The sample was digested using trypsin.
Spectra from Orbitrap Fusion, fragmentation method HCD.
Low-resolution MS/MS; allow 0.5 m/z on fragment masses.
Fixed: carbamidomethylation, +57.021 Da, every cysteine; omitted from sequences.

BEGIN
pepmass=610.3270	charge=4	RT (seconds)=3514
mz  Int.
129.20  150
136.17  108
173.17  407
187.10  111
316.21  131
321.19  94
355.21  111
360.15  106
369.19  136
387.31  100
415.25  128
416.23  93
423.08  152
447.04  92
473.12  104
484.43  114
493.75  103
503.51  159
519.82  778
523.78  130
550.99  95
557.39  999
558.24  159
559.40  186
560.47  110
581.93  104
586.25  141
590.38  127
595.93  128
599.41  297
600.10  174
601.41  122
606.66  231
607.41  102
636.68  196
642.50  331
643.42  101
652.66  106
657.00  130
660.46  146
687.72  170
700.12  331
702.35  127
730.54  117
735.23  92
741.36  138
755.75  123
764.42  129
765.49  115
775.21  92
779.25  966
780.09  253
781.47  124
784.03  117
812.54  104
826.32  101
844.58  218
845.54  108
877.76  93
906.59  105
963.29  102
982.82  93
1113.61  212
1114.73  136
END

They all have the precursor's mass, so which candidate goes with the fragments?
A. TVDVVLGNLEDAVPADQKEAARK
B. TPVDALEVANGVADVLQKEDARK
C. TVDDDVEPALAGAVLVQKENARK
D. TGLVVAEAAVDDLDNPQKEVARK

Candidate A. Matched b and y ions stand at 15 for A, 6 for B, 6 for C and 8 for D.

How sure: 99%
Labelled peaks: 129.20 is y1-H2O, 173.17 is a2, 316.21 is b3, 415.25 is b4, 557.39 is y10 2+ or y5-NH3, 642.50 is y12 2+ or y18 3+, 700.12 is y13 2+, 702.35 is y6, 764.42 is y14 2+, 781.47 is b8-NH3, 906.59 is y17 2+, 963.29 is y18 2+, 1113.61 is y10, 1114.73 is y10 13C